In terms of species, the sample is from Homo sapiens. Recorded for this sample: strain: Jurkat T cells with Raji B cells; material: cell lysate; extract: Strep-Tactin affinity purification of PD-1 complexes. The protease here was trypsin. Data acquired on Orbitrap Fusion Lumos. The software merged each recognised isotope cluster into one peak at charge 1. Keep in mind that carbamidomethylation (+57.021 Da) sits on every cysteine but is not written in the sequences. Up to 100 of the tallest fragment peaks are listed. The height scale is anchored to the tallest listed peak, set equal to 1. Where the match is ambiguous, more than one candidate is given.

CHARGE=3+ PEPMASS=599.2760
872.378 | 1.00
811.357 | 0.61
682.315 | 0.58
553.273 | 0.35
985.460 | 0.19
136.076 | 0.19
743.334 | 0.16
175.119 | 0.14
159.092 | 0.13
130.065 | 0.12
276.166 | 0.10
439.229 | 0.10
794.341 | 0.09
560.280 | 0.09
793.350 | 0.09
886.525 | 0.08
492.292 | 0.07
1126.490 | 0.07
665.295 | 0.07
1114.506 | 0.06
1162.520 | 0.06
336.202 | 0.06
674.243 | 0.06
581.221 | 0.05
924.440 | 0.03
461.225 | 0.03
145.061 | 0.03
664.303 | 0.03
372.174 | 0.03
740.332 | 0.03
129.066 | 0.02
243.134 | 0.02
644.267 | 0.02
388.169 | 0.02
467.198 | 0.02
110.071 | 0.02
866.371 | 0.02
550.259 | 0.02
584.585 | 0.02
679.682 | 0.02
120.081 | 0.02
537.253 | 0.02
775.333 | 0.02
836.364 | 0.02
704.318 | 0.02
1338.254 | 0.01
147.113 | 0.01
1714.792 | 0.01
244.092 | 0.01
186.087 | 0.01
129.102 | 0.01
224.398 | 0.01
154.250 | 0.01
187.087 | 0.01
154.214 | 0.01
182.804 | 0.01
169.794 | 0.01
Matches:
- VVHS(fo)YEELEENYTR (prob. 0.85)
PTMs: formylation on S4; Calculated monoisotopic mass: 1794.8061 Da; Bond coverage: 9 of 13; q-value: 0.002; Observed mass: 1794.806 Da
Labelled peaks:
m/z 110.07: imm. H
m/z 136.08: imm. Y
m/z 175.12: y1
m/z 243.13: internal-EL
m/z 244.09: internal-EN
m/z 276.17: y2
m/z 336.20: b3
m/z 372.17: b6++
m/z 439.23: y3
m/z 553.27: y4
m/z 664.30: y5-H2O
m/z 682.32: y5
m/z 743.33: b6
m/z 793.35: y6-H2O
m/z 811.36: y6
m/z 872.38: b7
m/z 924.44: y7
m/z 985.46: b8
m/z 1114.51: b9